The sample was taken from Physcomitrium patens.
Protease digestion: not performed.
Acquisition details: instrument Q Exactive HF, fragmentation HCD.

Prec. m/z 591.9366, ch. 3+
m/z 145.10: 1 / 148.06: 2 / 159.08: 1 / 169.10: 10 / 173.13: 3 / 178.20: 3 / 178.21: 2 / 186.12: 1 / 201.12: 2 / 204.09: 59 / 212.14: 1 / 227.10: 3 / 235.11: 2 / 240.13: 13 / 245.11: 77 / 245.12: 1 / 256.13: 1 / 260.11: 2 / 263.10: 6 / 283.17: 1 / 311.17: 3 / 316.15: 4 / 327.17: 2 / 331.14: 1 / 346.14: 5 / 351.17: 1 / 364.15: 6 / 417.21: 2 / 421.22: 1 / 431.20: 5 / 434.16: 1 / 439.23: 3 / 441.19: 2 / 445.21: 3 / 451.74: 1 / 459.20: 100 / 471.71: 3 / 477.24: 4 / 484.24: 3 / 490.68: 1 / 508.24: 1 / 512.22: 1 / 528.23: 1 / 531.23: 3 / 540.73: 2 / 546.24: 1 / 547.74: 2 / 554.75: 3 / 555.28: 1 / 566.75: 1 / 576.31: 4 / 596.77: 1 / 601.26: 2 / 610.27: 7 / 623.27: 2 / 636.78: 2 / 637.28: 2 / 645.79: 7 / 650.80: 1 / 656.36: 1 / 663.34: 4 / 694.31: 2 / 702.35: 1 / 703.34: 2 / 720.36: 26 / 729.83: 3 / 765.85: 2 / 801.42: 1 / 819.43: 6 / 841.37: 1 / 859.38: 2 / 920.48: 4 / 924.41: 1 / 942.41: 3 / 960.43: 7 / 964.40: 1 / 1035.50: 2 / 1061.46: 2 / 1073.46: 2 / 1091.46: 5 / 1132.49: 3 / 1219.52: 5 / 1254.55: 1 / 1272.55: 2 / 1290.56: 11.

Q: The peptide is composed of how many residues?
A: Peptide length = 18 residues.

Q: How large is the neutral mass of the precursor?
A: The neutral mass is 1772.788 Da, from (m/z − 1.00728) × 3.

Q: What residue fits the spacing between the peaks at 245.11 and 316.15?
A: Spacing 71.04 -> alanine (A), residue mass 71.04.

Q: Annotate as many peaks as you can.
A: y1 148.06, b2 159.08, y2-H2O 227.10, int. APA 240.13, y2 245.11, b3 256.13, int. APAA 311.17, y3 316.15, b4 327.17, int. MQA 331.14, b10-H2O 2+ 471.71, y5 484.24, b11 2+ 546.24, y6 555.28, b12-H2O 2+ 601.26, b12 2+ 610.27, b13-H2O 2+ 636.78, b13-H2O 2+ 13C 637.28, b13 2+ 645.79, b14 2+ 694.31, b15 2+ 729.83, b9-H2O 841.37, b9 859.38, b10-H2O 942.41, b10 960.43, b11-H2O 1073.46, b11 1091.46, b12 1219.52, b13-H2O 1272.55, b13 1290.56

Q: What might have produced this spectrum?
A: TGPASKDDSTMQAPAAPE
Reliability: 99%

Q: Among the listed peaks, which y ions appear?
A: y1, y2, y3, y5 and y6.

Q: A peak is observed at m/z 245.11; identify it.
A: m/z 245.11 is assigned as y2, that is, the last 2 residues (PE), charge 1+.

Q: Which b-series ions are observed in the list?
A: b2, b3, b4, b9, b10, b11, b12, b13, b14 and b15.

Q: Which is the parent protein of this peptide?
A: TPX2 C-terminal domain-containing protein (LOC112275491, A0A2K1IIJ8), residues 323 to 340.